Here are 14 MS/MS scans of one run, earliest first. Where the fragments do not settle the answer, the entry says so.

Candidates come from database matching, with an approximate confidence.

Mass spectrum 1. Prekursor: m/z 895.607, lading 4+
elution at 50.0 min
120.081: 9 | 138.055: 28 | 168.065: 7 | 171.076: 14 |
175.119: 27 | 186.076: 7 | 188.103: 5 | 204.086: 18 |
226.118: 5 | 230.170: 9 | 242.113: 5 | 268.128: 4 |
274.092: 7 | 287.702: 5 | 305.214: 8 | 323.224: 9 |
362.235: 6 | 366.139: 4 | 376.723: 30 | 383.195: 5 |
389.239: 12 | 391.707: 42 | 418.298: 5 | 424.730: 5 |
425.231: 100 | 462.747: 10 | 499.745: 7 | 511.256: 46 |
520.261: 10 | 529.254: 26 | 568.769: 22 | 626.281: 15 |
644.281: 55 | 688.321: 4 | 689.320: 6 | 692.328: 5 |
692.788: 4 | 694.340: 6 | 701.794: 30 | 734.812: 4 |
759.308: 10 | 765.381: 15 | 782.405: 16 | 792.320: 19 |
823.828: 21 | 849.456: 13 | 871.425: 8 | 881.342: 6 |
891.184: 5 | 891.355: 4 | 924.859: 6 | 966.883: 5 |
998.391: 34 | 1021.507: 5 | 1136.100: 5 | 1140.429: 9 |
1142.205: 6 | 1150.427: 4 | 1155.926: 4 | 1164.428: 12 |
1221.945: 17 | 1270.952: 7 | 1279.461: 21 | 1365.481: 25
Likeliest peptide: (+304.21)-LRC(+57.02)N(+0.98)GDNDC(+57.02)GDFSDEDDC(+57.02)ESEPRPPC(+57.02)R with an M+2 precursor (90%)
Explained peaks: 120.081 imm. F, 175.119 y1, 287.702 b2++, 305.214 cleaved tag, 383.195 y6-NH3++, 391.707 y6++, 418.298 b1, 425.231 b4++, 499.745 y8++, 511.256 b6++, 529.254 y4, 644.281 y10++, 692.788 y11-H2O++, 701.794 y11++, 759.308 y12++, 765.381 y6-NH3, 782.405 y6, 823.828 y13++, 849.456 b4, 881.342 y14++, 924.859 y15++, 998.391 y16++, 1021.507 b6, 1155.926 y19-NH3++, 1164.428 y19++, 1221.945 y20++

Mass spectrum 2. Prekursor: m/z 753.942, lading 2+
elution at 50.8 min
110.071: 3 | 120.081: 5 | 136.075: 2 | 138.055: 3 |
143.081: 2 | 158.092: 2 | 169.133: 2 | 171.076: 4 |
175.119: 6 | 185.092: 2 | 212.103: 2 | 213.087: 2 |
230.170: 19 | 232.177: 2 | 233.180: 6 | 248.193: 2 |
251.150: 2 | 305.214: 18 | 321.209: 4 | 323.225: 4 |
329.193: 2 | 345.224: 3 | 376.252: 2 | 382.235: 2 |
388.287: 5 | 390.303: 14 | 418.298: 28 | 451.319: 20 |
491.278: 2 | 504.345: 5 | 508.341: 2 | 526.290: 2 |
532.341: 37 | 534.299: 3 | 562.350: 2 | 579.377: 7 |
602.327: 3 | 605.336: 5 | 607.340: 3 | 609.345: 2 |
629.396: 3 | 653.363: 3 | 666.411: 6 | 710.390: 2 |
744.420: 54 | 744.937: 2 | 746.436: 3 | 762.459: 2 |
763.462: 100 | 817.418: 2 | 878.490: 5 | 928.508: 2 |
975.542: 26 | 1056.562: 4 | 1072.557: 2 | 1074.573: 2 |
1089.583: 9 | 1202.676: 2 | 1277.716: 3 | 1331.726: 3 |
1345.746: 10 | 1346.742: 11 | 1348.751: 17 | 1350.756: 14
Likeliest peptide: (+304.21)-LNPDPSQK(+304.21) (99%)
Explained peaks: 185.092 int. PS, 212.103 int. NP, 213.087 int. PD, 305.214 cleaved tag, 382.235 y4++, 390.303 a1, 418.298 b1, 451.319 y1, 504.345 a2, 532.341 b2, 562.350 y2-NH3, 579.377 y2, 629.396 b3, 666.411 y3, 744.420 b4, 744.937 precursor-H2O++, 746.436 y4-NH3, 763.462 y4, 878.490 y5, 928.508 b6, 975.542 y6, 1056.562 b7, 1072.557 y7-NH3, 1089.583 y7

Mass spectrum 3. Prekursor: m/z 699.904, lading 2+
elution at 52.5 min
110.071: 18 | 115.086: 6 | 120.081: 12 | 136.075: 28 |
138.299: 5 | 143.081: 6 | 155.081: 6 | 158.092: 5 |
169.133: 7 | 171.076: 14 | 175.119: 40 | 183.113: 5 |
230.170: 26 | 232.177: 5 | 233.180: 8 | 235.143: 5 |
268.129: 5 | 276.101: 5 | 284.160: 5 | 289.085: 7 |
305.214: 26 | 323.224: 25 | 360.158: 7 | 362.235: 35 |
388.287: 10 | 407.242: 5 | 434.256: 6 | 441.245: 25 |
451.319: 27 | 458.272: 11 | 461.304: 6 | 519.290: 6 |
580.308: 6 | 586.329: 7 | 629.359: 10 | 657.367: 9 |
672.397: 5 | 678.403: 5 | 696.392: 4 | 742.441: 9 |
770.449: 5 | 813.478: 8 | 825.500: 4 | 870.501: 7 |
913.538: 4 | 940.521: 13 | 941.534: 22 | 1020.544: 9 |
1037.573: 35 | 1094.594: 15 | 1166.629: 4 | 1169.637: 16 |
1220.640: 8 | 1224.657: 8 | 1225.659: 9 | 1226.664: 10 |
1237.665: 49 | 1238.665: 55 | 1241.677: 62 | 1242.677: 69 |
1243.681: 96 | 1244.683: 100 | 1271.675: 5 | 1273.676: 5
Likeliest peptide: (+304.21)-GPP(+15.99)GLAGAP(+15.99)GLR (75%)
Explained peaks: 158.092 y1-NH3, 175.119 y1, 268.129 int. PP(+15.99)G, 284.160 int. P(+15.99)GL, 305.214 cleaved tag, 362.235 b1, 441.245 y4-NH3, 458.272 y4, 519.290 y11++, 586.329 y6, 629.359 b4, 657.367 y7, 742.441 b5, 770.449 y8, 813.478 b6, 870.501 b7, 913.538 a8, 940.521 y10, 941.534 b8, 1020.544 y11-NH3, 1037.573 y11

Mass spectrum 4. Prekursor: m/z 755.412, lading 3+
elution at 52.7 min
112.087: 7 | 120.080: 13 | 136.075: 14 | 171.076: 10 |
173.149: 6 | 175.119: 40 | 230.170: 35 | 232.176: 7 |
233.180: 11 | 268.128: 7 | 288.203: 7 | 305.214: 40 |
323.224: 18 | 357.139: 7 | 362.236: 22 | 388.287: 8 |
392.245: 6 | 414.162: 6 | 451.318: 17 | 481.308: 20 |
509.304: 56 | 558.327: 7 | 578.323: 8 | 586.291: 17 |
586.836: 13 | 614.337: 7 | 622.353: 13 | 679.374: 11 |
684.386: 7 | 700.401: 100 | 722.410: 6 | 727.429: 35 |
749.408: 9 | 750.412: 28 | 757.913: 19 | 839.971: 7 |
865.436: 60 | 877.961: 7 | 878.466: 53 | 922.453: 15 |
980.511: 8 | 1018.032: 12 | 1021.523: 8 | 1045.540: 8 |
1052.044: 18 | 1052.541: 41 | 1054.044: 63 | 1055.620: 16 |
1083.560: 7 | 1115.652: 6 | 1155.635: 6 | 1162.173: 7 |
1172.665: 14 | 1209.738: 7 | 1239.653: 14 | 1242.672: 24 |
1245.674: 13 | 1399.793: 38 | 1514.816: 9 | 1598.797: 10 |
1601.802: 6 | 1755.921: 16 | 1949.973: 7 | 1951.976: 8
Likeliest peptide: (+304.21)-GFP(+15.99)GADGVAGPK(+304.21)GPAGER (70%)
Explained peaks: 112.087 imm. R-NH3, 120.080 imm. F, 171.076 int. P(+15.99)G, 175.119 y1, 305.214 cleaved tag, 357.139 int. P(+15.99)GAD, 362.236 b1, 414.162 int. P(+15.99)GADG, 481.308 a2, 509.304 b2, 558.327 y8++, 578.323 y9-NH3++, 586.291 y6, 586.836 y9++, 622.353 b3, 679.374 b4, 700.401 y12++, 722.410 a5, 749.408 precursor-H2O+++, 750.412 b5, 757.913 y13++, 839.971 b12++, 865.436 b6, 878.466 y16++, 922.453 b7, 1021.523 b8, 1115.652 y8, 1155.635 y9-NH3, 1172.665 y9, 1399.793 y12, 1514.816 y13, 1755.921 y16

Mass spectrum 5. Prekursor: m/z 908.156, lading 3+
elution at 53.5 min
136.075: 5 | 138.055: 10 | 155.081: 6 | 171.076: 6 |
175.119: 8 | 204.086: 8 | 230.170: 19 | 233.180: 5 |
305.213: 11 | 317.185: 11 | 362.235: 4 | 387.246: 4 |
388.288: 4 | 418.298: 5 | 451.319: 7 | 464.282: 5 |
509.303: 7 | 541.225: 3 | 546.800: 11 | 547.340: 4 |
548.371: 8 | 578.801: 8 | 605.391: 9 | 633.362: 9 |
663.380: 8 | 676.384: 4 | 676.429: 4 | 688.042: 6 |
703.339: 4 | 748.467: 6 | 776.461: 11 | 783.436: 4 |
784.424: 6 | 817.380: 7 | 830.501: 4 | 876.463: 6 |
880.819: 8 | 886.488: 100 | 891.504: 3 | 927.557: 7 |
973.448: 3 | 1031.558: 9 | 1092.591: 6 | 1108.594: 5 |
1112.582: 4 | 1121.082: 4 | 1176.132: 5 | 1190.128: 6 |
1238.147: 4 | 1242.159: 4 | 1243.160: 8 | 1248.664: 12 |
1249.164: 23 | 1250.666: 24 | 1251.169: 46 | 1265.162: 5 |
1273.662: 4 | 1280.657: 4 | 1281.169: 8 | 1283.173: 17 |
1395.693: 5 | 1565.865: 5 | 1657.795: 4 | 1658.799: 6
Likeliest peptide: (+304.21)-LEEAEK(+304.21)AADESERGM(+15.99)K(+304.21) with an M+1 precursor (70%)
Explained peaks: 305.213 cleaved tag, 418.298 b1, 451.319 y1, 546.800 y7-CH4SO++, 547.340 b2, 578.801 y7++, 676.384 b3, 783.436 b9++, 876.463 b5, 886.488 precursor-CH4SO+++, 1092.591 y7-CH4SO, 1395.693 y10-H2O, 1565.865 b9

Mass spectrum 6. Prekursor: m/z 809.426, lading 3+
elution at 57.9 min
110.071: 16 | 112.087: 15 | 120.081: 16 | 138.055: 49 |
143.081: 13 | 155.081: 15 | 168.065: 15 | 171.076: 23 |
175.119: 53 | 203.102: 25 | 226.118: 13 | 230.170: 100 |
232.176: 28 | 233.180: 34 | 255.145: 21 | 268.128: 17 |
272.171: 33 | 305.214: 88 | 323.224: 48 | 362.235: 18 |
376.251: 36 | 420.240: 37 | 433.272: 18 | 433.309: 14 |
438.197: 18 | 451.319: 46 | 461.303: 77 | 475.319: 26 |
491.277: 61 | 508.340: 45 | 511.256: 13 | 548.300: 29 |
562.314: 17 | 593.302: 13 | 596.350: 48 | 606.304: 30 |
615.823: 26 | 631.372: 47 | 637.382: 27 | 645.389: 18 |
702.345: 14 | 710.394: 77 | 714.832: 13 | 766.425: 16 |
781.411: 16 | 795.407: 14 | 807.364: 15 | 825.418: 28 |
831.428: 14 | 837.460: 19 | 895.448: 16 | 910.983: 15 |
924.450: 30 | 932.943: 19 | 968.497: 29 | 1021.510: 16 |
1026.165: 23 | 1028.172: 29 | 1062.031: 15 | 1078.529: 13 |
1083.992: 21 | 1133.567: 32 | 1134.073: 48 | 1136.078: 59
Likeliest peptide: (+304.21)-ADDK(+304.21)E(+14.02)TC(+57.02)FAEEGK(+304.21) (85%)
Explained peaks: 120.081 imm. F, 305.214 cleaved tag, 376.251 b1, 433.309 y1-H2O, 451.319 y1, 491.277 b2, 508.340 y2, 606.304 b3, 637.382 y3, 766.425 y4, 795.407 b8++, 837.460 y5, 895.448 b10++, 910.983 y10++, 968.497 y11++

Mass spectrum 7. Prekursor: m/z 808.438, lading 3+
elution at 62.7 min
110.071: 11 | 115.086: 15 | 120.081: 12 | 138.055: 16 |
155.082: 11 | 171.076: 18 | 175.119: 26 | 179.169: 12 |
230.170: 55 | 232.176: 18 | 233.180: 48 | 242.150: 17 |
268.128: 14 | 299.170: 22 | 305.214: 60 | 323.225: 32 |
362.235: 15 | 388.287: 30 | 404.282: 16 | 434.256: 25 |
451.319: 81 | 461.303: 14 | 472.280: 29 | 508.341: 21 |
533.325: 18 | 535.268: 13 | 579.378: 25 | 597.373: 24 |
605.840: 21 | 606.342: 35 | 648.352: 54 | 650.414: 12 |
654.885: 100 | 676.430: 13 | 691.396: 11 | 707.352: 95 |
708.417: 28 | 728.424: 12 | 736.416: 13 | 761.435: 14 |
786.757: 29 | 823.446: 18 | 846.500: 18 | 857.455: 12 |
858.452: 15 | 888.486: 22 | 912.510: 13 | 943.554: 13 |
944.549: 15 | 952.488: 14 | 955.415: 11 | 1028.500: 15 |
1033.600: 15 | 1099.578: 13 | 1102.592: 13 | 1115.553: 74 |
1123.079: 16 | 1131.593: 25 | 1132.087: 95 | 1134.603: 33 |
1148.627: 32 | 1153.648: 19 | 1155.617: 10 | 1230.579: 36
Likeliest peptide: (+304.21)-EVDLK(+304.21)DYEDQ(+0.98)QK(+304.21) (85%) or (+304.21)-EVDLK(+304.21)DYEDQQ(+0.98)K(+304.21) (15%)
The doubt is over which residue is modified.
Explained peaks for the first candidate: 305.214 cleaved tag, 434.256 b1, 451.319 y1, 533.325 b2, 579.378 y2, 597.373 b5++, 648.352 b3, 654.885 b6++, 691.396 y3-NH3, 708.417 y3, 736.416 b7++, 761.435 b4, 823.446 y4, 858.452 b9++, 888.486 y9++, 952.488 y5, 1115.553 y6, 1230.579 y7

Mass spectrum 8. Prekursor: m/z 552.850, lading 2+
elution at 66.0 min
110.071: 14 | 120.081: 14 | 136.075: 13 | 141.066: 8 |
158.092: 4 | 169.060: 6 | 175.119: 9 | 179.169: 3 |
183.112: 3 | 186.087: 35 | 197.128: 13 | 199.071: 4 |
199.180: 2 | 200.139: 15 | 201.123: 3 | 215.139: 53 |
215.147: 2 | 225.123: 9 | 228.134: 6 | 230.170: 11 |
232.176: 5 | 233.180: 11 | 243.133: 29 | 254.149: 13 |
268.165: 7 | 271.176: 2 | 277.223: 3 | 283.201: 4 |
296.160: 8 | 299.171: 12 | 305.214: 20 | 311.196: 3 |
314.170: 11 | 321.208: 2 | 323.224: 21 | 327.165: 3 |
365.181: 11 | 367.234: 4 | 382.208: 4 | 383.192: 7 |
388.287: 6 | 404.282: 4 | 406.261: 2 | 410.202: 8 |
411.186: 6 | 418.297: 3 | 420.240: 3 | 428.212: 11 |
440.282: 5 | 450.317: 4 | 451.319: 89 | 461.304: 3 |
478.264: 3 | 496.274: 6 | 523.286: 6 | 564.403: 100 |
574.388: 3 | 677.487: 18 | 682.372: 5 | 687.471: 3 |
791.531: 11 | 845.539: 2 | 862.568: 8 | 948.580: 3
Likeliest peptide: ELANILK(+304.21) (98%)
Explained peaks: 158.092 int. AN-CO, 186.087 int. AN, 200.139 int. NI-CO, 215.139 a2, 225.123 b2-H2O, 228.134 int. NI, 243.133 b2, 296.160 b3-H2O, 299.171 int. LAN, 305.214 cleaved tag, 314.170 b3, 410.202 b4-H2O, 411.186 b4-NH3, 428.212 b4, 451.319 y1, 523.286 b5-H2O, 564.403 y2, 677.487 y3, 791.531 y4, 845.539 y5-NH3, 862.568 y5

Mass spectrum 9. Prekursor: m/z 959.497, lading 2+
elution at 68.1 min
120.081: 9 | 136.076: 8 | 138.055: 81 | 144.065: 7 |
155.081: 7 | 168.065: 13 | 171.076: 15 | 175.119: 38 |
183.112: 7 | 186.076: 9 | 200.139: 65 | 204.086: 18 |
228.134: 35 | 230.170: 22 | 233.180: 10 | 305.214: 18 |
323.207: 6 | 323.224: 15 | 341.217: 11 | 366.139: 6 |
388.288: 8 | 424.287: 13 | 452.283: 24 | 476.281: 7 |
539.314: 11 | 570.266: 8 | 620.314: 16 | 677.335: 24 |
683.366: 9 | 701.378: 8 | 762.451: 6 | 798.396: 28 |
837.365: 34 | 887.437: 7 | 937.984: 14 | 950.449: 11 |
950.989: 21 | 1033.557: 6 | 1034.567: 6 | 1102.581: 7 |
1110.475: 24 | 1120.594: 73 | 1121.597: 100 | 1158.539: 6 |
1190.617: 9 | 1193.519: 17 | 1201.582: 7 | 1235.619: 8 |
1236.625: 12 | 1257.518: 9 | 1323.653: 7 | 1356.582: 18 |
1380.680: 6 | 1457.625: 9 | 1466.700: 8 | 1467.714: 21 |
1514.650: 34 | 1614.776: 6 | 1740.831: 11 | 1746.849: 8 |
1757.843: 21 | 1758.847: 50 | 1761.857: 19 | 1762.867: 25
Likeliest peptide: (+304.21)-FSGSN(+0.98)SGNTATLTISR (75%)
Explained peaks: 120.081 imm. F, 175.119 y1, 305.214 cleaved tag, 424.287 a1, 452.283 b1, 476.281 y4, 539.314 b2, 683.366 b4, 798.396 b5, 950.989 precursor-NH3++, 1033.557 y10, 1034.567 y10 iso1, 1102.581 y11-H2O, 1120.594 y11, 1121.597 y11 iso1, 1235.619 y12, 1466.700 y15

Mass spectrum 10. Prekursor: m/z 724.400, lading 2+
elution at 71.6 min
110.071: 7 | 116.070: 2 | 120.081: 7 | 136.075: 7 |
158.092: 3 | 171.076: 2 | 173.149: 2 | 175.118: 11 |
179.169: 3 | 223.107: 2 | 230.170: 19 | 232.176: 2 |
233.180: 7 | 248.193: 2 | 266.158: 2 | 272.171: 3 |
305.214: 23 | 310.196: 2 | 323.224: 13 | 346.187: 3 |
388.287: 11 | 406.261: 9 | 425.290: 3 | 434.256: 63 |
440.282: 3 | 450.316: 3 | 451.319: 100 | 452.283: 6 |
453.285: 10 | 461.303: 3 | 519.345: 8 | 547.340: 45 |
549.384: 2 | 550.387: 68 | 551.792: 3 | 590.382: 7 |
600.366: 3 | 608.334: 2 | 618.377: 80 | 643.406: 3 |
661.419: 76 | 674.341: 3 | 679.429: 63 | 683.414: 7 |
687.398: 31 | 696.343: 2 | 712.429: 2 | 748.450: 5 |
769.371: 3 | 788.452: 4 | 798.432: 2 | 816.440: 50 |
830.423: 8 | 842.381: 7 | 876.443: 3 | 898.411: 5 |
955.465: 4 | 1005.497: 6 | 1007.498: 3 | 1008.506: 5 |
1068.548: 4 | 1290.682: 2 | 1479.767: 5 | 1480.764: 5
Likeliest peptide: (+304.21)-ELAC(+47.98)EVK(+304.21) (90%)
Explained peaks: 305.214 cleaved tag, 406.261 a1, 434.256 b1, 451.319 y1, 519.345 a2, 547.340 b2, 550.387 y2, 590.382 a3, 600.366 b3-H2O, 618.377 b3, 661.419 y3-H2O, 679.429 y3, 769.371 b4, 830.423 y4, 898.411 b5

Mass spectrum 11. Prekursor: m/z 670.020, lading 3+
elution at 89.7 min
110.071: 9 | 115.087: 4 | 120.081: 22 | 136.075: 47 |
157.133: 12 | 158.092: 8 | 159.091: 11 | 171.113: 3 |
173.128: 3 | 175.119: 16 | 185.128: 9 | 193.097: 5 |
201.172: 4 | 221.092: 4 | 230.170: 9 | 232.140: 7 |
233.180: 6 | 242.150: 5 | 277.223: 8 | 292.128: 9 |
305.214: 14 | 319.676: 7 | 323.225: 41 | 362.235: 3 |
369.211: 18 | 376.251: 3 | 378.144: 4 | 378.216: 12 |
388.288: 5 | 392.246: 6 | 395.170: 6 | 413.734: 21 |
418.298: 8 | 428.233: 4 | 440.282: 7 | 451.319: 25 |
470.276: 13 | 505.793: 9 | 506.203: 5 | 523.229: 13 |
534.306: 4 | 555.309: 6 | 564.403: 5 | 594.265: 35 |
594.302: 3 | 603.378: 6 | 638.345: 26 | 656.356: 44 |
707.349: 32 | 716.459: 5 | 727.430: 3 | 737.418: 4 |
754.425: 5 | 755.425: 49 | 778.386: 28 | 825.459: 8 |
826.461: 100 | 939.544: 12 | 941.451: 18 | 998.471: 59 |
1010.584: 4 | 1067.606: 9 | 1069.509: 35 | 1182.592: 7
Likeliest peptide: (+304.21)-SYTVAIAGYALAQM(+31.99)GR (90%)
Explained peaks: 136.075 imm. Y, 157.133 int. AI-CO, 158.092 y1-NH3, 171.113 int. VA, 175.119 y1, 185.128 int. AI, 193.097 int. GY-CO, 221.092 int. GY, 232.140 y2, 242.150 int. IAG, 292.128 int. AGY, 305.214 cleaved tag, 378.144 y3-NH3, 392.246 b1, 395.170 y3, 506.203 y4-NH3, 523.229 y4, 555.309 b2, 594.265 y5, 638.345 b3-H2O, 656.356 b3, 707.349 y6, 727.430 a4, 737.418 b4-H2O, 755.425 b4, 778.386 y7, 826.461 b5, 939.544 b6, 941.451 y8, 998.471 y9, 1010.584 b7, 1067.606 b8, 1069.509 y10, 1182.592 y11

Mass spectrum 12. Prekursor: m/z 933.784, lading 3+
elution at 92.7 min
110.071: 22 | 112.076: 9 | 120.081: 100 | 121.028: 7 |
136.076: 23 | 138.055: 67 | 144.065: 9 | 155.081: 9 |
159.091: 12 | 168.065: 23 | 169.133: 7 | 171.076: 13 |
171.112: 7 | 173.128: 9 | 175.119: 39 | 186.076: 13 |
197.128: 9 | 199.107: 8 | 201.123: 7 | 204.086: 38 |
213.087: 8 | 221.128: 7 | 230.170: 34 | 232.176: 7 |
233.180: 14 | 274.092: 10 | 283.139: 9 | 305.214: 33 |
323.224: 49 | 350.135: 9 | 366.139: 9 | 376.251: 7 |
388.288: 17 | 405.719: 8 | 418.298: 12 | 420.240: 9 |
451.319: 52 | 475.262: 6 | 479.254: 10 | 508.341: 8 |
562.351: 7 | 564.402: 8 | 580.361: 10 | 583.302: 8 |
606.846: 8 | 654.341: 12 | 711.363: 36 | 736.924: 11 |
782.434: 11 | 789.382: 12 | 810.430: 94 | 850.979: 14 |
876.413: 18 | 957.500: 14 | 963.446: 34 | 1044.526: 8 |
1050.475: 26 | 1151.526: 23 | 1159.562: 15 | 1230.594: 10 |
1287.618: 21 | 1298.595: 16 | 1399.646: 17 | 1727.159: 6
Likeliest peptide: (+304.21)-DYAGVFSDAGLTFTSSSGQQ(+0.98)TAQR (50%) or (+304.21)-DYAGVFSDAGLTFTSSSGQ(+0.98)QTAQR (40%) or (+304.21)-DYAGVFSDAGLTFTSSSGQQTAQ(+0.98)R (5%)
The doubt is over which residue is modified.
Explained peaks for the first candidate: 120.081 imm. F, 136.076 imm. Y, 171.112 int. GL, 175.119 y1, 305.214 cleaved tag, 350.135 int. FSD, 420.240 b1, 475.262 y4, 583.302 b2, 654.341 b3, 711.363 b4, 782.434 a5, 789.382 y7, 810.430 b5, 876.413 y8, 957.500 b6, 963.446 y9, 1044.526 b7, 1050.475 y10, 1151.526 y11, 1159.562 b8, 1230.594 b9, 1287.618 b10, 1298.595 y12, 1399.646 y13

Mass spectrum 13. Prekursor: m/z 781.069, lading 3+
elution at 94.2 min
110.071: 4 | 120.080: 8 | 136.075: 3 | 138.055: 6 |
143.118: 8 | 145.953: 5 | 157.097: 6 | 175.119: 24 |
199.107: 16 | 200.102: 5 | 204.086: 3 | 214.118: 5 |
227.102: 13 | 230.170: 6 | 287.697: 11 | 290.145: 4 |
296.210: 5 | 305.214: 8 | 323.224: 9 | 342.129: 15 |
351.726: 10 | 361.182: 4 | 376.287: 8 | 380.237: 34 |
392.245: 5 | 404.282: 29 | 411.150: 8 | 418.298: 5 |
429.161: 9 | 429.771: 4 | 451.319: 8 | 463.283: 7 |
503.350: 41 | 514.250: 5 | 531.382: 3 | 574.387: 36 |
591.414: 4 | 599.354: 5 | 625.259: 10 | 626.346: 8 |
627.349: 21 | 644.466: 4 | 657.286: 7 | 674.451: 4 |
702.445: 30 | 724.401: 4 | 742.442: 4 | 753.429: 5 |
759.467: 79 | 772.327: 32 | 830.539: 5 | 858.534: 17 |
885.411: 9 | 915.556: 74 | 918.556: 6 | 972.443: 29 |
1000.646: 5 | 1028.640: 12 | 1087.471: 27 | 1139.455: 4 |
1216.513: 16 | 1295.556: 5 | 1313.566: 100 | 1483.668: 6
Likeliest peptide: (+304.21)-VVAQGVGIPEDSIFTM(+31.99)ADR (90%)
Explained peaks: 120.080 imm. F, 157.097 int. GV, 175.119 y1, 199.107 int. PE-CO, 200.102 int. AQ, 214.118 int. GVG, 227.102 int. PE, 290.145 y2, 305.214 cleaved tag, 342.129 int. PED, 361.182 y3, 376.287 a1, 404.282 b1, 429.161 int. PEDS, 503.350 b2, 574.387 b3, 625.259 y5, 657.286 y11++, 674.451 a4, 702.445 b4, 742.442 b5-NH3, 759.467 b5, 772.327 y6, 830.539 a6, 858.534 b6, 885.411 y7, 915.556 b7, 972.443 y8, 1000.646 a8, 1028.640 b8, 1087.471 y9, 1216.513 y10, 1295.556 y11-H2O, 1313.566 y11, 1483.668 y13

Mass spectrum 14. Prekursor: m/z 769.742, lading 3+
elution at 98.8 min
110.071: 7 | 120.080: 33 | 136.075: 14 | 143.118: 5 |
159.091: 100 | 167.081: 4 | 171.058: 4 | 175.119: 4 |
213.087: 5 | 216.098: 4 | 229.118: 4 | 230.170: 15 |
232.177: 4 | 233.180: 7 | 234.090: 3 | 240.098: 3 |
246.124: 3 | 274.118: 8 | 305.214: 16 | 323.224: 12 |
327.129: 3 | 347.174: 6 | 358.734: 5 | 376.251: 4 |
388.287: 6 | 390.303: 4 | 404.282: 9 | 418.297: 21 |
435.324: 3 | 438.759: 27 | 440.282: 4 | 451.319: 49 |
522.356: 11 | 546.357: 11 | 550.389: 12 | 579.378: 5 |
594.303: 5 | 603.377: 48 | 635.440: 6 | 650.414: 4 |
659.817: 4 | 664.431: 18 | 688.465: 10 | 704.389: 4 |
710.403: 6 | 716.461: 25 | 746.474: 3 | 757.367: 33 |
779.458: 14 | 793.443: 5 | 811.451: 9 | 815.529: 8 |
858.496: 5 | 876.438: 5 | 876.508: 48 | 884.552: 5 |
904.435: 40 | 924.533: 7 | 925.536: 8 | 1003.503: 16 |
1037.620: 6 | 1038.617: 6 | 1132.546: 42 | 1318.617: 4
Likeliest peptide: (+304.21)-N(+0.98)SSYFVEWIPN(+0.98)NVK(+304.21) (95%)
Explained peaks: 120.080 imm. F, 136.075 imm. Y, 159.091 imm. W, 213.087 int. PN(+0.98), 229.118 int. VE, 305.214 cleaved tag, 327.129 int. PN(+0.98)N, 438.759 y5++, 451.319 y1, 550.389 y2, 594.303 b3, 664.431 y3, 757.367 b4, 779.458 y4, 876.438 a5, 876.508 y5, 904.435 b5, 1003.503 b6, 1132.546 b7, 1318.617 b8

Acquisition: Sample: Homo sapiens. Protein digestion was performed with trypsin. Recorded with HCD fragmentation (instrument: Orbitrap Exploris 480).